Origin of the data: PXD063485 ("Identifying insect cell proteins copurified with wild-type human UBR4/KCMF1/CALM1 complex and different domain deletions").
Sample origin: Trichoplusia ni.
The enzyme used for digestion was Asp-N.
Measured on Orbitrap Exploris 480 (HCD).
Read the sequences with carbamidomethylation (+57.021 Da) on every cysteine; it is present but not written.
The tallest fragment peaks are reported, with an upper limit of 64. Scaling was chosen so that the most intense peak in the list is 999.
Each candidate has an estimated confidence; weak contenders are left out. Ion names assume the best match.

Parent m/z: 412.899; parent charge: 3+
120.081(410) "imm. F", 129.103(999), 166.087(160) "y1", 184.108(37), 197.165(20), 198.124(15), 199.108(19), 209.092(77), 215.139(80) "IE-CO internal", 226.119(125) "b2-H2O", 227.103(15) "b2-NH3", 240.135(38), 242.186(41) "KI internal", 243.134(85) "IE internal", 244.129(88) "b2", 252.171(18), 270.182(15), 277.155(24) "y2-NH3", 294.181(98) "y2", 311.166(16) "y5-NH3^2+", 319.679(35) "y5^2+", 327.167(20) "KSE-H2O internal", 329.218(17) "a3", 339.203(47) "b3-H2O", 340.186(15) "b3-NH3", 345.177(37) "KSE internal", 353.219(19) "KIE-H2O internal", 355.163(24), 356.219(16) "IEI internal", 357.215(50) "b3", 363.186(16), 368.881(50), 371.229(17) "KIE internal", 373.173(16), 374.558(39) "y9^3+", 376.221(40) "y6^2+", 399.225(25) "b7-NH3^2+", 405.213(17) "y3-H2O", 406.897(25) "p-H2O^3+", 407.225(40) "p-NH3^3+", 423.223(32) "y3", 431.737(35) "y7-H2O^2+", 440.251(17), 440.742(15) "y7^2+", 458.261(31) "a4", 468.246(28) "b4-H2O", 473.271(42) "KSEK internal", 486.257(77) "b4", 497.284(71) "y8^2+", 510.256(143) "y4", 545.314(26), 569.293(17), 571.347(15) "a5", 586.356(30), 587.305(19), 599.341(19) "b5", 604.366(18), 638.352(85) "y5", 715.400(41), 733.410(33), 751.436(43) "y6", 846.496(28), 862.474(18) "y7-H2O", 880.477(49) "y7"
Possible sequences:
- DKIEIKSEKF (confidence 0.99)
PTMs: none
Chemical formula: C56H93N13O18
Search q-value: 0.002
From protein: Uncharacterized protein LOC113496134 (LOC113496134, A0A7E5VRY9)
Location: 862-871
Measured neutral mass: 1235.675 Da
Residues the ladder does not order: none